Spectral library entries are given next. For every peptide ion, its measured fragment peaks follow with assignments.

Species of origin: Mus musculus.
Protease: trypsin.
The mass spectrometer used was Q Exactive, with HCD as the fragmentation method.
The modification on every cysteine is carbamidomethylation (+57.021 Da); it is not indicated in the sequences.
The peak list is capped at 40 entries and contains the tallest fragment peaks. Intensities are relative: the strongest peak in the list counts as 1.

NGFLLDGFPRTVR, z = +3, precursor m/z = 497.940
120.081,0.47 (imm. F)
127.051,0.05
143.118,0.09
144.077,0.11 (a_2)
171.113,0.03
172.072,0.18 (b_2)
175.119,0.13 (y_1)
177.103,0.05
199.181,0.09 (internal LL-CO)
215.082,0.05
227.176,0.03 (internal LL)
233.166,0.05
257.093,0.04
260.103,0.07
274.119,0.05
284.197,0.04
285.088,0.06
301.131,0.04 (b_3-H2O)
302.113,0.06 (b_3-NH3)
306.185,0.02 (y_5-NH3^2)
314.699,0.03 (y_5^2)
319.141,0.26 (b_3)
416.744,0.88 (y_7^2)
474.258,0.34 (y_8^2)
530.800,0.79 (y_9^2)
545.796,0.07
546.298,0.15
546.799,0.16
587.342,1.00 (y_10^2)
602.339,0.02
602.841,0.08
603.341,0.12
611.364,0.09 (y_5-NH3)
659.379,0.04
659.883,0.11
660.876,0.25 (y_11^2)
689.387,0.21 (y_12^2)
694.379,0.26
815.454,0.04 (y_7-NH3)
930.481,0.06 (y_8-NH3)
Assignment confidence: confident